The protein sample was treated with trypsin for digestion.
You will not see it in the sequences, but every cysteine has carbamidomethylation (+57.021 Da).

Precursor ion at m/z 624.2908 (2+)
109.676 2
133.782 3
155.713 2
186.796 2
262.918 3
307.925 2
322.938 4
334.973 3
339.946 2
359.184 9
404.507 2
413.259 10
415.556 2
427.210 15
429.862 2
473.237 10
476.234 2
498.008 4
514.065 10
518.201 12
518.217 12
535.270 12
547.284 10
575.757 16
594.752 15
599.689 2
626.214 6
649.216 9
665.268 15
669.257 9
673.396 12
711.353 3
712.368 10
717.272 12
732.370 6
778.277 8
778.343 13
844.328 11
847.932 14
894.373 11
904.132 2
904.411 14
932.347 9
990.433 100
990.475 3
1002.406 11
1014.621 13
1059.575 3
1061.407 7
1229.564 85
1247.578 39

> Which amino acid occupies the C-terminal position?
Lysine, symbol K.

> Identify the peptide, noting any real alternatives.
- EKPDIFY[+79.9663]QK (0.99)

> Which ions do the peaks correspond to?
473.237 -> internal-PDIF, 518.201 -> y3, 665.268 -> y4, 712.368 -> b6-H2O, 778.343 -> y5, 844.328 -> internal-PDIFY[+79.9663]Q, 990.433 -> y7, 1247.578 -> precursor

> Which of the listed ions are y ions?
y3, y4, y5 and y7.

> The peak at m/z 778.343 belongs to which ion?
m/z 778.343 is assigned as y5, that is, the last 5 residues (IFYQK), charge 1+.

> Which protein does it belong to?
Centrosome-associated protein ALMS1 (ALMS1, Q8TCU4), residues 2146 to 2154.